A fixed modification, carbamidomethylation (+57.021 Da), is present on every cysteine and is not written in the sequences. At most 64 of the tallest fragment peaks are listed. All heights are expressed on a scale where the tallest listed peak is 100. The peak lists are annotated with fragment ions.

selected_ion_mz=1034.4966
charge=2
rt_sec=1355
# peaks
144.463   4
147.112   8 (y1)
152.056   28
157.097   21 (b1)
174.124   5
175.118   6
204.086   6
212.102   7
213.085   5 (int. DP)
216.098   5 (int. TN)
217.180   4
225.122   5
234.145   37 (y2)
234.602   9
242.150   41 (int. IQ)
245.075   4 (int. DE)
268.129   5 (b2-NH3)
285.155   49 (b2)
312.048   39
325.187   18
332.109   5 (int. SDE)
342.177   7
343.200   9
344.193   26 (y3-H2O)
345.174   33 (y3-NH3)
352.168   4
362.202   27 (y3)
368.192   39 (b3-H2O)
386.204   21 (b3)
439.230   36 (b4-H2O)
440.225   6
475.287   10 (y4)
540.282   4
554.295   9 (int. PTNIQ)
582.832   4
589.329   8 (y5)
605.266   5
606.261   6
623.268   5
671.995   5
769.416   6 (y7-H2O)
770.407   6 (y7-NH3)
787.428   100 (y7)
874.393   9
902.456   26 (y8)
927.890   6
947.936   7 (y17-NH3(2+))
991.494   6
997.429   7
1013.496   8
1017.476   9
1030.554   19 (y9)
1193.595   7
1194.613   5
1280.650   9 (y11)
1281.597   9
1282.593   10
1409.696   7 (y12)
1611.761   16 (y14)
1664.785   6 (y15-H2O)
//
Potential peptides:
1. [Carbamyl]-LQTASDESYKDPTNIQSK | 99%
Theoretical neutral mass: 2066.9756 Da | Bond coverage: 14 of 17 | Neutral mass: 2066.979 Da | Order taken from the database: S5-D6, S8-Y9, P12-T13

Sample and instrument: The sample was taken from Homo sapiens. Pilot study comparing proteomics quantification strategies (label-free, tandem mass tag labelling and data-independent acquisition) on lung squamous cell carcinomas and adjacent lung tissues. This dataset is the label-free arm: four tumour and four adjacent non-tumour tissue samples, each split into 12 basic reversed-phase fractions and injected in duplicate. The sample: material: lung tissue; clinical group: lung squamous cell carcinoma tumor; method: label-free LC-MS/MS, Q Exactive, basic reversed-phase fractionation; fraction: bRPLC fraction 05. The proteins were cleaved with trypsin. The method of fragmentation was HCD.